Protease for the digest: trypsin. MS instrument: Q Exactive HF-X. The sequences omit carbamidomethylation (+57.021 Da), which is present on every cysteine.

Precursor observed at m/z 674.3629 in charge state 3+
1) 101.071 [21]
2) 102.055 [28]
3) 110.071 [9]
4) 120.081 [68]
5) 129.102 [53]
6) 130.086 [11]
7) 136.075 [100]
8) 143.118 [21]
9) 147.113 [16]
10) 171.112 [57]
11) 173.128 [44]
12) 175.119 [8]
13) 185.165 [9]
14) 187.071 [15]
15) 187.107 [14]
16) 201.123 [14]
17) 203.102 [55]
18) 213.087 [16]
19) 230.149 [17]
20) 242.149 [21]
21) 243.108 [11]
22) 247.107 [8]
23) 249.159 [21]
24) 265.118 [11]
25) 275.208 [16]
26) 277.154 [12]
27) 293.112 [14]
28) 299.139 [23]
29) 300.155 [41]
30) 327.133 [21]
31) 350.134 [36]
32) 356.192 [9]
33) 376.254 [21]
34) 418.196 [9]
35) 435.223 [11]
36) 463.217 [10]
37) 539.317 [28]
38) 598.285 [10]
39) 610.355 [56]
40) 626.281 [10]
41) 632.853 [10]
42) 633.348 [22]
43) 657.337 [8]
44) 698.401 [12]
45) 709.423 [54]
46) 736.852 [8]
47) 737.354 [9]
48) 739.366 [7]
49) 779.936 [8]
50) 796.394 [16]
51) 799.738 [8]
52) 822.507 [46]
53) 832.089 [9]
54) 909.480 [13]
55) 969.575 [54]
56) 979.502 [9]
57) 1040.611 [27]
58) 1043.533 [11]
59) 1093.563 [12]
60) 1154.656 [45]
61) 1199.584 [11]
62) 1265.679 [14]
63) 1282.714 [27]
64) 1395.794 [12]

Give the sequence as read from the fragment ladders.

The precursor's neutral mass is 2020.067 Da, given m/z 674.3629 and charge 3+.

y ladder (C-terminus first), start = water + proton (19.018):
y1 147.113: +128.095 = K
y2 275.208: +128.095 = K
y3 376.254: +101.046 = T
y4 539.317: +163.063 = Y
y5 610.355: +71.038 = A
y6 709.423: +99.068 = V
y7 822.507: +113.084 = L/I
y8 969.575: +147.068 = F
y9 1040.611: +71.036 = A
y10 1154.656: +114.045 = N
y11 1282.714: +128.058 = Q
y12 1395.794: +113.080 = L/I
From the last y ion to the intact peptide (MH+): 625.28 = a stretch of undetermined residues

Starting from a proton (1.007), the b series reads from the N-terminus:
b2 171.112: +170.105 = a mass that would fit A + V, or G + L/I
b3 300.155: +129.043 = E
b4 463.217: +163.062 = Y
b5 626.281: +163.064 = Y
b6 739.366: +113.085 = L/I

Together the steps give {170.105}EYYLQNAFLVAYTKK, with each open stretch written as its mass. Leu and Ile weigh the same, so both are written L.

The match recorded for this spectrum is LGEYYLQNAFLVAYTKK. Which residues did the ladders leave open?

Gap 170.105 -> LG (170.106)
Whole peptide: calculated 2020.067 Da, measured 2020.067.

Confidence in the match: firm, 99%
Fragment assignments:
immonium Q	101.071
immonium E	102.055
immonium F	120.081
y1-H2O	129.102
y1-NH3	130.086
immonium Y	136.075
a2	143.118
y1	147.113
b2	171.112
int. GE	187.071
int. TK	230.149
int. LQ	242.149
int. QN	243.108
int. YT-H2O	247.107
int. YL-CO	249.159
int. YT	265.118
y2	275.208
int. YL	277.154
int. EY	293.112
int. YY-CO	299.139
b3	300.155
int. YY	327.133
int. GEY	350.134
int. LQN	356.192
y3	376.254
a4	435.223
b4	463.217
y4	539.317
a5	598.285
y5	610.355
b5	626.281
y11-H2O^2	632.853
y11-NH3^2	633.348
y12^2	698.401
y6	709.423
b6	739.366
y13^2	779.936
y7	822.507
y8	969.575
y9	1040.611
y10	1154.656
y11-NH3	1265.679
y11	1282.714
y12	1395.794